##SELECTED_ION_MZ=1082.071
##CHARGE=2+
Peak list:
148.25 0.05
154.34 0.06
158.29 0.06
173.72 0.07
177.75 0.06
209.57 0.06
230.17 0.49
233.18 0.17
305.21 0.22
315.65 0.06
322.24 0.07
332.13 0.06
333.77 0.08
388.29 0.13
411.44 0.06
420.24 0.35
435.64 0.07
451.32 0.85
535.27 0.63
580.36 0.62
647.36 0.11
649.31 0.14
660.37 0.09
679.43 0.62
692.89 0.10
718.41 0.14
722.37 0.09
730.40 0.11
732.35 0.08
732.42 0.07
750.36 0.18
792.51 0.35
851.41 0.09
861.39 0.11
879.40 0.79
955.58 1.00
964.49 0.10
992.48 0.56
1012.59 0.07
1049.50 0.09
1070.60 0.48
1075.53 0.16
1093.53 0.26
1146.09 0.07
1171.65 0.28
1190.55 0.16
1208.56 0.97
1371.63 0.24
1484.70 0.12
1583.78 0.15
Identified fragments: 451.32 is y1 +K[TMTpro] | 580.36 is y2 +E | 679.43 is y3 +V | 792.51 is y4 +I | 955.58 is y5 +Y | 1070.60 is y6 +N[Deamidated] | 1171.65 is y7 +T | 420.24 is b1 +[TMTpro]-D | 535.27 is b2 +D | 649.31 is b4 +GG | 750.36 is b5 +T | 879.40 is b6 +E | 992.48 is b7 +I | 1093.53 is b8 +T | 1208.56 is b9 +N[Deamidated] | 1371.63 is b10 +Y | 1484.70 is b11 +I | 1583.78 is b12 +V | 732.35 is b5-18 | 861.39 is b6-18 | 1075.53 is b8-18 | 1190.55 is b9-18 | 722.37 is a5 | 851.41 is a6 | 964.49 is a7 | 305.21 is intact tag
Likeliest peptide: [TMTpro]-DDGGTEITN[Deamidated]YIVEK[TMTpro], probability 0.99
PTMs: a TMTpro tag on the N-terminus, deamidation on N9 and a TMTpro tag on K14
Share of listed intensity explained: 80%
Protein match: Titin (Ttn, A2ASS6)
Residues: 30556-30569
Protein's organism: Mus musculus
Precursor neutral mass: 2162.127 Da

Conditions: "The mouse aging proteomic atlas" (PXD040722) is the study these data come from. The sample originates from Mus musculus. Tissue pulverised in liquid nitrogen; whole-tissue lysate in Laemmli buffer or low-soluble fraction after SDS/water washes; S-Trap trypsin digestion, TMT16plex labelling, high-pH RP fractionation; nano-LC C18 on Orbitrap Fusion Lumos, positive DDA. Conditions of this sample: strain: C57BL/6J; genotype: wild type; mixed in run: ages 6, 15, 24 and 30 months. Protease for the digest: trypsin. The mass spectrometer was Orbitrap Fusion Lumos.